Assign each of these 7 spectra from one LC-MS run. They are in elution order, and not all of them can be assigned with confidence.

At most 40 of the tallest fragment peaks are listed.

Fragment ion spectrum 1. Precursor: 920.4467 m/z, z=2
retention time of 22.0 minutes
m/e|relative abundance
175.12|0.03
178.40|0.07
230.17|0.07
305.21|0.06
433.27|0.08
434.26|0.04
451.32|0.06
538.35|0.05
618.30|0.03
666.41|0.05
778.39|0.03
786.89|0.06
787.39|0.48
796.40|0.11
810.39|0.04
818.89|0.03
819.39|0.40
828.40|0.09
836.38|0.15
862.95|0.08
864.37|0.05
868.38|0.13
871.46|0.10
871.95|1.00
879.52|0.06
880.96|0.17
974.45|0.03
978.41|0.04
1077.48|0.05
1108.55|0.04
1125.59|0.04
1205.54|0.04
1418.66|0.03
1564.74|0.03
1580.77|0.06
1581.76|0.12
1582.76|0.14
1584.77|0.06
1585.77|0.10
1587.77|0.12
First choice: [+304.2071]-ESLGSEEES[+79.9663]GK[+304.2071] (confidence 0.60); else [+304.2071]-ESLGS[+79.9663]EEESGK[+304.2071] (confidence 0.15); else [+304.2071]-ES[+79.9663]LGSEEESGK[+304.2071] (confidence 0.10)
Localization is not certain.
Protein: FACT complex subunit SPT16 (SUPT16H, Q9Y5B9)
Species: Homo sapiens
Neutral mass: 1838.879 Da
Assigned peaks (top candidate): {"y1": 451.32, "b1": 434.26, "y8-H3PO4": 1108.55, "precursor-H3PO4 2+": 871.46, "whole tag": 305.21}

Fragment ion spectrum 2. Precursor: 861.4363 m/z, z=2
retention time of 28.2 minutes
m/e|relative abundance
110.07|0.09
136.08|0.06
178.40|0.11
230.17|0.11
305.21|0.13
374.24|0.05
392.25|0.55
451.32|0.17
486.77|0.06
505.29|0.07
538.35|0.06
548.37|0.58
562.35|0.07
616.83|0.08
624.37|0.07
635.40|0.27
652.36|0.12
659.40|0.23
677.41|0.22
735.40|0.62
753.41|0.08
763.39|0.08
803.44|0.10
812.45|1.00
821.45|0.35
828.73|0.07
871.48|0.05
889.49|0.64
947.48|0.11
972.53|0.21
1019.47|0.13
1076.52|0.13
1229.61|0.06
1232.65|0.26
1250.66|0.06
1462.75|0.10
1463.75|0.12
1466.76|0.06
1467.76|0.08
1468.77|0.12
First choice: [+304.2071]-SPYT[+79.9663]PDEPK[+304.2071] (confidence 0.99)
Protein: Amyloid-beta A4 precursor protein-binding family A member 1 (APBA1, Q02410)
Species: Homo sapiens
Neutral mass: 1720.858 Da
Assigned peaks: {"y1": 451.32, "y2": 548.37, "y3": 677.41, "y5": 889.49, "b1": 392.25, "b3": 652.36, "y3-H2O": 659.40, "y5-H2O": 871.48, "y6-H3PO4": 972.53, "y6-H3PO4 2+": 486.77, "y8-H3PO4": 1232.65, "y8-H3PO4 2+": 616.83, "b4-H3PO4": 735.40, "b6-H3PO4": 947.48, "b7-H3PO4": 1076.52, "a3": 624.37, "precursor-H3PO4 2+": 812.45, "Imm-Y": 136.08, "whole tag": 305.21}

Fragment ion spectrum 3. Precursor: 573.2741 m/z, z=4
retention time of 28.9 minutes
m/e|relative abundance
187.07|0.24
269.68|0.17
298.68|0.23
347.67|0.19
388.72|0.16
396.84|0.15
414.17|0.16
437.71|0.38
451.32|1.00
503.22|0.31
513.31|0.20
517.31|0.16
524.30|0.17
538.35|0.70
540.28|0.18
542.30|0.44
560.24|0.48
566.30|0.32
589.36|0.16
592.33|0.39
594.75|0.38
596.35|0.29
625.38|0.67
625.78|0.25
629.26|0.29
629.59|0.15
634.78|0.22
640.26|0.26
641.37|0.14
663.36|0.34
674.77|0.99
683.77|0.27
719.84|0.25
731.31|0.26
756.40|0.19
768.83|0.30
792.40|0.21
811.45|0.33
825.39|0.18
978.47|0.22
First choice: [+304.2071]-RDS[+79.9663]FDNC[+57.0215]SLGESSK[+304.2071] (confidence 0.98)
Protein: Telomere-associated protein RIF1 (RIF1, Q5UIP0)
Species: Homo sapiens
Neutral mass: 2289.067 Da
Assigned peaks: {"y1": 451.32, "y2": 538.35, "y2 2+": 269.68, "y3": 625.38, "y5": 811.45, "b5 2+": 503.22, "b6 2+": 560.24, "b7 2+": 640.26, "b8 2+": 683.77, "b10 2+": 768.83, "b8-H3PO4 2+": 634.78, "b8-H2O 2+": 674.77, "b9-H2O 2+": 731.31, "b10-H3PO4 2+": 719.84, "internal GE": 187.07}

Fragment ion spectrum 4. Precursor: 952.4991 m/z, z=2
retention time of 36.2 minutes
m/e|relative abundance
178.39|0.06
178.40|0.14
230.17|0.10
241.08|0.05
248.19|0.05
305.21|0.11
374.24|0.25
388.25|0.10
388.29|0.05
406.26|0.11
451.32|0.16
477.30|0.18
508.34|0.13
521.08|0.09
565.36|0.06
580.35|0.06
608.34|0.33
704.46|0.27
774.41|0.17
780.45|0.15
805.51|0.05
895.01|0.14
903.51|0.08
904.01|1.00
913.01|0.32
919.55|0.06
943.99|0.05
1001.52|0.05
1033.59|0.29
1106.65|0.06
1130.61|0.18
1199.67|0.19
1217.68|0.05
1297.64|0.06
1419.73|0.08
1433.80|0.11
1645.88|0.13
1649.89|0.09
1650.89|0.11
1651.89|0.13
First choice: [+304.2071]-S[+79.9663]PTESVNTPVGK[+304.2071] (confidence 0.85)
Protein: MAP kinase-activating death domain protein (MADD, Q8WXG6)
Species: Homo sapiens
Neutral mass: 1902.984 Da
Assigned peaks: {"y1": 451.32, "y2": 508.34, "y4": 704.46, "y5": 805.51, "y6": 919.55, "y9-NH3": 1217.68, "b7-H3PO4": 1001.52, "precursor-H3PO4 2+": 903.51, "precursor-NH3 2+": 943.99, "whole tag": 305.21}

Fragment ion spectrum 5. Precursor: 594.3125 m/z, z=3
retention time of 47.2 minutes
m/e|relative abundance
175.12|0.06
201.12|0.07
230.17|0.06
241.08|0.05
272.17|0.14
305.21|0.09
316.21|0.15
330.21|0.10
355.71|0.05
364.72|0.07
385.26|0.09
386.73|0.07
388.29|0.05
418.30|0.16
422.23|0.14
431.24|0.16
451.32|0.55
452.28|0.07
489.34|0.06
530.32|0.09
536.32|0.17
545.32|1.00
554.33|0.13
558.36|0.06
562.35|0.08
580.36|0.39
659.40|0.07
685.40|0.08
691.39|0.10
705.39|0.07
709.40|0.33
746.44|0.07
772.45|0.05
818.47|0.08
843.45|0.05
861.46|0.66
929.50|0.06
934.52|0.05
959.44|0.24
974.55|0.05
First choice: [+304.2071]-LAS[+79.9663]TSDIEEK[+304.2071] (confidence 0.85); else [+304.2071]-LAST[+79.9663]SDIEEK[+304.2071] (confidence 0.10)
Localization is not certain.
Protein: Protein phosphatase 1 regulatory subunit 12A (PPP1R12A, O14974)
Species: Homo sapiens
Neutral mass: 1779.916 Da
Assigned peaks (top candidate): {"y1": 451.32, "y2": 580.36, "y3": 709.40, "b1": 418.30, "b2": 489.34, "b6": 959.44, "y2-H2O": 562.35, "y3-H2O": 691.39, "b3-H3PO4": 558.36, "b4-H3PO4": 659.40, "b5-H3PO4": 746.44, "b6-H3PO4": 861.46, "b7-H3PO4": 974.55, "whole tag": 305.21}

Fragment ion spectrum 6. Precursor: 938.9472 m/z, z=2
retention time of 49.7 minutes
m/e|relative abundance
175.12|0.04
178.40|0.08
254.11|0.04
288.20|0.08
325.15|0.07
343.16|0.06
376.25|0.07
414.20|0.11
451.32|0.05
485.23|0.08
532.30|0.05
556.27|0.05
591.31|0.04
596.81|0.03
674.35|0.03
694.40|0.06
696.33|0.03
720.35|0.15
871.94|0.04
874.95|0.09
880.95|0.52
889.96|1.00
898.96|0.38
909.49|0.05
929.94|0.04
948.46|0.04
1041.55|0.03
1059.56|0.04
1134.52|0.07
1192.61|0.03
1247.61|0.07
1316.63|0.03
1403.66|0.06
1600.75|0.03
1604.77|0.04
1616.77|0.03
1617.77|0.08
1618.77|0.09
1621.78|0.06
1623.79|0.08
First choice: [+304.2071]-ASS[+79.9663]LGEIDESSELR (confidence 0.85); else [+304.2071]-AS[+79.9663]SLGEIDESSELR (confidence 0.15)
Localization is not certain.
Protein: Serine/threonine-protein kinase N2 (PKN2, Q16513)
Species: Homo sapiens
Neutral mass: 1875.880 Da
Assigned peaks (top candidate): {"y1": 175.12, "y2": 288.20, "y5": 591.31, "y6": 720.35, "y8": 948.46, "y10": 1134.52, "y11": 1247.61, "b1": 376.25, "y12-H3PO4": 1316.63, "y13-H3PO4": 1403.66, "b3-H3PO4": 532.30, "b8-H3PO4": 1059.56, "precursor-H3PO4 2+": 889.96, "precursor-H2O 2+": 929.94}

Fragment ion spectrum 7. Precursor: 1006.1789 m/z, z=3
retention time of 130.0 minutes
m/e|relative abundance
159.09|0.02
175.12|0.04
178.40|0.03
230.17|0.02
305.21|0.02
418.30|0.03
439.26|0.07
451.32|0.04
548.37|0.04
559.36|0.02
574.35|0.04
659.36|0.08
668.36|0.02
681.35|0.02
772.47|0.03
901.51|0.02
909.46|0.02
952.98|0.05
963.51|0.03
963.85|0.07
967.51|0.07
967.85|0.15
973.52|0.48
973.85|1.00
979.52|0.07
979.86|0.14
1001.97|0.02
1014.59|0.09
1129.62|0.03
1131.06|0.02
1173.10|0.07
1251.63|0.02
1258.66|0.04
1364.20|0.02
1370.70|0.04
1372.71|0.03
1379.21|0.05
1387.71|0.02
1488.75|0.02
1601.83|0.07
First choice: [+304.2071]-ISS[+79.9663]FRPVEDITEEDLENVAITVR (confidence 0.75); else [+304.2071]-IS[+79.9663]SFRPVEDITEEDLENVAITVR (confidence 0.25)
Localization is not certain.
Protein: Cell division cycle-associated 7-like protein (CDCA7L, Q96GN5)
Species: Homo sapiens
Neutral mass: 3015.515 Da
Assigned peaks (top candidate): {"y1": 175.12, "y5": 559.36, "y7": 772.47, "y8": 901.51, "y9": 1014.59, "y10": 1129.62, "y11": 1258.66, "y12": 1387.71, "y13": 1488.75, "y14": 1601.83, "y20 2+": 1173.10, "b1": 418.30, "b14 2+": 1001.97, "b3-H3PO4": 574.35, "b5-H3PO4 2+": 439.26, "b9-H3PO4 2+": 659.36, "b14-H3PO4 2+": 952.98, "b17-H3PO4 2+": 1131.06, "b22-H3PO4 2+": 1372.71, "precursor-H3PO4 3+": 973.52, "whole tag": 305.21, "precursor-H3PO4 3+ M+1": 973.85}

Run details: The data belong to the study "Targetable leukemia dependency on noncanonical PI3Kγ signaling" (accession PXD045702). Sample organism: Homo sapiens. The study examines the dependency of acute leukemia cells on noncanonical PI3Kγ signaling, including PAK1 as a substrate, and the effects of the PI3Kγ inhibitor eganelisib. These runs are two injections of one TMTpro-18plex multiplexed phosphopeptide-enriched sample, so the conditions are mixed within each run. Recorded for this sample: extract: phosphopeptide enrichment (Fe-NTA). Proteins were digested with trypsin. Instrument used: Orbitrap Fusion Lumos. Fragmentation used: HCD.